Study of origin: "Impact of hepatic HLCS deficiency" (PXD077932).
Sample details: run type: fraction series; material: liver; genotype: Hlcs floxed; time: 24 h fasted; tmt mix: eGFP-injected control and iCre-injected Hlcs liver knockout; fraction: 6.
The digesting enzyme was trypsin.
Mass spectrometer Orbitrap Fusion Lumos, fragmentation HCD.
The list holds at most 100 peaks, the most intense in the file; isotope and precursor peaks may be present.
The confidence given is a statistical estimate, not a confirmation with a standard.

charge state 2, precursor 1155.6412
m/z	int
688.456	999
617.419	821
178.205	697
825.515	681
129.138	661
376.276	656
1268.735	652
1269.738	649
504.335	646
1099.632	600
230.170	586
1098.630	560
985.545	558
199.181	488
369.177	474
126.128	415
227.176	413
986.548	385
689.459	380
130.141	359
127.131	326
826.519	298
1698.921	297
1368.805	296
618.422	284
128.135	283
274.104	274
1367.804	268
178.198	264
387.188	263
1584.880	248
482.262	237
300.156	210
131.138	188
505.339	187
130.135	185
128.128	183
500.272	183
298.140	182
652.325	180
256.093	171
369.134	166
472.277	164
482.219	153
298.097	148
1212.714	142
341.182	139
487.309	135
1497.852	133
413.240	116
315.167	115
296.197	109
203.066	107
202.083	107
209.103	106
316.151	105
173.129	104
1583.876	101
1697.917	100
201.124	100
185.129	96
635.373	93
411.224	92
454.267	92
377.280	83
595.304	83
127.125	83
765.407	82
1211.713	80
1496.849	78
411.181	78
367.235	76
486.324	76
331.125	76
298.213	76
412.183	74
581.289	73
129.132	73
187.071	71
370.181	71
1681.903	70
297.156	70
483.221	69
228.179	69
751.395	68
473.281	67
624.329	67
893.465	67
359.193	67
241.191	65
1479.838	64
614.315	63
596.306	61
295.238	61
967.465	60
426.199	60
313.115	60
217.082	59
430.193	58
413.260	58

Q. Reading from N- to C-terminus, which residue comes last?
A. K = lysine.

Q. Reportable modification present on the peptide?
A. Yes, it bears carbamidomethylation on C14 and a TMT 6/10/11-plex tag on K19.

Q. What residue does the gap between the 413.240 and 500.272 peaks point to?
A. Spacing 87.032 -> serine (S), residue mass 87.032.

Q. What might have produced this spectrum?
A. ILADSINSEVGILC(+57.02)HALQK(+229.16) 99%

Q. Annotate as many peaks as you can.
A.
126.13  reporter ion
127.13  reporter ion
127.13  reporter ion
128.13  reporter ion
128.14  reporter ion
129.13  reporter ion
129.14  reporter ion
130.14  reporter ion
130.14  reporter ion
131.14  reporter ion
173.13  internal SI-CO
185.13  internal LA
187.07  internal AD
199.18  a2+
201.12  internal SI
202.08  internal NS
203.07  internal DS
209.10  internal HA
217.08  internal SE
227.18  b2+
228.18  b2+ isotope
230.17  tag ion
256.09  internal ADS-H2O
274.10  internal ADS
297.16  internal SIN-H2O
298.10  internal C(+57.02)H
298.14  internal DSI-H2O
298.21  b3+
300.16  internal LAD
313.12  internal NSE-H2O
315.17  internal SIN
316.15  internal DSI
331.13  internal NSE
369.13  internal C(+57.02)HA
376.28  y1+
377.28  y1+ isotope
387.19  internal LADS
411.18  internal LC(+57.02)H
413.24  b4+
430.19  internal DSIN
472.28  a5+
473.28  a5+ isotope
482.22  internal LC(+57.02)HA
482.26  b5-H2O+
483.22  internal LC(+57.02)HA isotope
486.32  y2-H2O+
487.31  y2-NH3+
500.27  b5+
504.34  y2+
505.34  y2+ isotope
617.42  y3+
618.42  y3+ isotope
688.46  y4+
689.46  y4+ isotope
825.52  y5+
826.52  y5+ isotope
985.55  y6+
986.55  y6+ isotope
1098.63  y7+
1099.63  y7+ isotope
1211.71  y8+
1268.74  y9+
1269.74  y9+ isotope
1367.80  y10+
1368.81  y10+ isotope
1496.85  y11+
1497.85  y11+ isotope
1583.88  y12+
1697.92  y13+